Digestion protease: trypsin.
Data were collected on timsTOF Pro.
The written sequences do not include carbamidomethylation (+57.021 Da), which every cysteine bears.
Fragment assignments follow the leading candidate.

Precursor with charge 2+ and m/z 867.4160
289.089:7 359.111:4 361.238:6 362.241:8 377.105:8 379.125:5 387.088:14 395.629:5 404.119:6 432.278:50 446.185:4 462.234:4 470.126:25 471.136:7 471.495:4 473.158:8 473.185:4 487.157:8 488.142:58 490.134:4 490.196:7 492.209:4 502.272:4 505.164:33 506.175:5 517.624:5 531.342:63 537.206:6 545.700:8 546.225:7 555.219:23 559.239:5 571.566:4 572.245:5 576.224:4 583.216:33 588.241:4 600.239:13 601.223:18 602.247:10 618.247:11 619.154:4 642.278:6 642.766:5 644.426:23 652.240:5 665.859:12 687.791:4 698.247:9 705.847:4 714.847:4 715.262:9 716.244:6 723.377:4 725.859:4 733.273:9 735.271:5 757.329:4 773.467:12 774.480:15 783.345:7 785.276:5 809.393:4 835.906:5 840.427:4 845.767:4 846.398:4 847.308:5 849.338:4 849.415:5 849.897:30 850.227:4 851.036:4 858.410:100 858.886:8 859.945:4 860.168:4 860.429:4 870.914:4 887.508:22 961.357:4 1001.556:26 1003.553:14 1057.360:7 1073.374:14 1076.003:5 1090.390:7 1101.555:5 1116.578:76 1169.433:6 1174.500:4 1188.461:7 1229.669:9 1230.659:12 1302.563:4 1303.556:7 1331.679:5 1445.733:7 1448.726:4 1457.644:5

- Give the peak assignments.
  y(3) (361.238), y(4) (432.278), y(5) (531.342), y(6) (644.426), y(7) (773.467), y(8) (887.508), y(9) (1001.556), y(10) (1116.578), y(11) (1229.669), y(12)^2+ (665.859), y(13) (1445.733), y(13)^2+ (723.377), b(2) (289.089), b(3) (404.119), b(4) (505.164), b(5) (618.247), b(6) (733.273), b(7) (847.308), b(8) (961.357), b(9) (1090.390), b(11) (1302.563), y(13)-NH3^2+ (714.847), b(3)-NH3 (387.088), b(4)-H2O (487.157), b(4)-NH3 (488.142), b(5)-H2O (600.239), b(5)-NH3 (601.223), b(6)-H2O (715.262), b(6)-NH3 (716.244), b(9)-NH3 (1073.374), prec-H2O^2+ (858.410), prec-NH3^2+ (858.886), DNNE internal (473.158), b(11) M+1 (1303.556)

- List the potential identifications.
  - QCDTLDNNEIVATIK (almost certain)

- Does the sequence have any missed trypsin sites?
  No.

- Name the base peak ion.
  m/z 858.410 is prec-H2O^2+: the whole peptide after loss of water.

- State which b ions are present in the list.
  b2, b3, b4, b5, b6, b7, b8, b9 and b11.

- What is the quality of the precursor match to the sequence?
  Calculated m/z: 867.4224; error: -7.3 ppm.